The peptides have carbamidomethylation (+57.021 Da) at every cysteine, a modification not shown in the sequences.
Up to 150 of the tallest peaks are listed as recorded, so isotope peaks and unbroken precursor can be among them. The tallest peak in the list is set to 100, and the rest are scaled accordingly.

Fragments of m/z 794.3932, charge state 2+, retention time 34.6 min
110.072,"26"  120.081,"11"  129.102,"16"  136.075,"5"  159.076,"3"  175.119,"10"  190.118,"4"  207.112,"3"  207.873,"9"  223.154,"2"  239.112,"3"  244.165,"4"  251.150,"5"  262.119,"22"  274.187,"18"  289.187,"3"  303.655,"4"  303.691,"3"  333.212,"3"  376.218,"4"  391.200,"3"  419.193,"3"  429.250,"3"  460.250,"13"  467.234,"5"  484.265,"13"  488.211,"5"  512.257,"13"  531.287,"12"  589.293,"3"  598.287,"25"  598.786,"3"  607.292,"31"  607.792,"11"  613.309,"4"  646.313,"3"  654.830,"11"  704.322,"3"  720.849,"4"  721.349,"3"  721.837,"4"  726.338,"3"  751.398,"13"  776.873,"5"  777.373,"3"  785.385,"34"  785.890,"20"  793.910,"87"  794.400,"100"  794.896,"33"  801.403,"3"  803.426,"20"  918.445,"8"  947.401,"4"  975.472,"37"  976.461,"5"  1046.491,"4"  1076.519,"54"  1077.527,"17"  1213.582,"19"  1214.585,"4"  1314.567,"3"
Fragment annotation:
* 175.119 = y(1)
* 274.187 = y(2)
* 460.250 = y(4)
* 589.293 = y(5)
* 803.426 = y(7)
* 918.445 = y(8)
* 975.472 = y(9)
* 1076.519 = y(10)
* 1213.582 = y(11)
* 607.292 = y(11)++
* 262.119 = b(2)
* 512.257 = b(4)
* 613.309 = b(5)
* 598.287 = y(11)-H2O++
* 654.830 = y(12)-H2O++
* 484.265 = a(4)
* 785.385 = precursor-H2O++
* 159.076 = int. TG
* 223.154 = int. LH-CO
* 239.112 = int. HT
* 251.150 = int. LH
* 110.072 = immonium H
* 120.081 = immonium F
* 598.786 = y(11)-H2O++ M+1
* 607.792 = y(11)++ M+1
* 785.890 = precursor-H2O++ M+1
* 1077.527 = y(10) M+1
* 1214.585 = y(11) M+1
Plausible peptides: {"FNLHTGDTIEGEVR": 0.99}
Error: +1.9 ppm
Bond coverage: 10 of 13
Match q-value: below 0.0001
Precursor neutral mass: 1586.772 Da
Residues whose order the peaks leave open: F1-N2, T8-I9, G11-E12

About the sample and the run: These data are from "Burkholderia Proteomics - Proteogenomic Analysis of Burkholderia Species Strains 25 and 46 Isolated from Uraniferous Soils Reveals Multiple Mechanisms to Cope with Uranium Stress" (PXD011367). The sample material stems from Burkholderia sp. H5.7(2011). Two Burkholderia strains isolated from uranium-contaminated soil were grown in microcosms with or without uranyl nitrate to study how they cope with uranium stress. Cell proteomes from treated and untreated cultures at day 1, the time of maximum uranium depletion, were compared by label-free shotgun proteomics alongside genome sequencing. For digestion, trypsin was used. Instrument = Q Exactive.